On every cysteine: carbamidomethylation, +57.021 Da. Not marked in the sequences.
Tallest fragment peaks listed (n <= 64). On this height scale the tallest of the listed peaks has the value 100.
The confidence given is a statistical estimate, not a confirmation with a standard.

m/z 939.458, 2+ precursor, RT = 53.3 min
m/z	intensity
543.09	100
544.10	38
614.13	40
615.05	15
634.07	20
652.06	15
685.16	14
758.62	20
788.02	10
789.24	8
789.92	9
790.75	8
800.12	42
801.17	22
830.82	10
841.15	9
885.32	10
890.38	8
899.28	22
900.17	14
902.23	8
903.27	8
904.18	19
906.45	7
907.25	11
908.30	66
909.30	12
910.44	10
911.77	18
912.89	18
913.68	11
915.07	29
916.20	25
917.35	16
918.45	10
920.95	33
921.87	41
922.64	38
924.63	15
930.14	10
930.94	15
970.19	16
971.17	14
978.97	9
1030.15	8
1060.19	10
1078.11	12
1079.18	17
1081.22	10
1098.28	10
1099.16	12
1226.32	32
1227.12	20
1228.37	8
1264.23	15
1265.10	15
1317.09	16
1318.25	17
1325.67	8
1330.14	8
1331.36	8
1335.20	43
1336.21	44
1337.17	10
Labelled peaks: 543.09 [y5], 614.13 [y6], 685.16 [y7], 800.12 [y8], 899.28 [y9], 970.19 [y10], 1098.28 [y11], 1226.32 [y12], 1325.67 [y13], 830.82 [y16²⁺], 652.06 [b6], 908.30 [b8], 1078.11 [b10], 1264.23 [b12], 1335.20 [b13], 634.07 [b6-H2O], 930.14 [prec-H2O²⁺], 544.10 [y5 M+1], 615.05 [y6 M+1], 801.17 [y8 M+1], 900.17 [y9 M+1], 909.30 [b8 M+1], 1227.12 [y12 M+1], 1265.10 [b12 M+1], 1336.21 [b13 M+1]
Best match: GCYATVQQAVDAAPEGLK
Confidence in the match: near certain
Competing matches: none close
Molecular formula: C80H128N22O28S; Monoisotopic mass: 1876.8989 Da; Backbone bonds with an ion: 10 of 17; Measured neutral mass: 1876.901 Da

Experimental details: The digesting enzyme was trypsin. These are CID spectra. The fragment scans are low resolution (about ±0.5 m/z).